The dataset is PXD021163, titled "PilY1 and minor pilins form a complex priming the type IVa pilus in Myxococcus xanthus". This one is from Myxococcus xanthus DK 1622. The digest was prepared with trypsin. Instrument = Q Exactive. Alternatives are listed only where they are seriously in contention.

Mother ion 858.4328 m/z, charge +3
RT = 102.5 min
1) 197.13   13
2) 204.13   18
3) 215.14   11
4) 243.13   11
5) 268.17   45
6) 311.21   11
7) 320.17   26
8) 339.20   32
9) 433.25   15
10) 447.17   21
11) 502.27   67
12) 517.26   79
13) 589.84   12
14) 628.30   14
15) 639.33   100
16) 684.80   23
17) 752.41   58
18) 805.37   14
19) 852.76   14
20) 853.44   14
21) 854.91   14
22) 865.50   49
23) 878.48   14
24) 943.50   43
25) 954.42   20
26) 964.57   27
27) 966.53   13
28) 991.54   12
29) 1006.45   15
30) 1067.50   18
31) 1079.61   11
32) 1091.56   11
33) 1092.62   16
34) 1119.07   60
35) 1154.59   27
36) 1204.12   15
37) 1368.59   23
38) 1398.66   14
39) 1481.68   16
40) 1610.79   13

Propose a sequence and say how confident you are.
1) STEELQHELGEDLQVLLHGAQAR (secure, 99%)

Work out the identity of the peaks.
502.27: y5
639.33: y6
320.17: y6²⁺
752.41: y7
865.50: y8
433.25: y8²⁺
964.57: y9
943.50: y17²⁺
447.17: b4
954.42: b8
1067.50: b9
1368.59: b12
684.80: b12²⁺
1481.68: b13
805.37: b14²⁺
854.91: b15²⁺
852.76: precursor-NH3³⁺
215.14: internal-EL-CO
243.13: internal-EL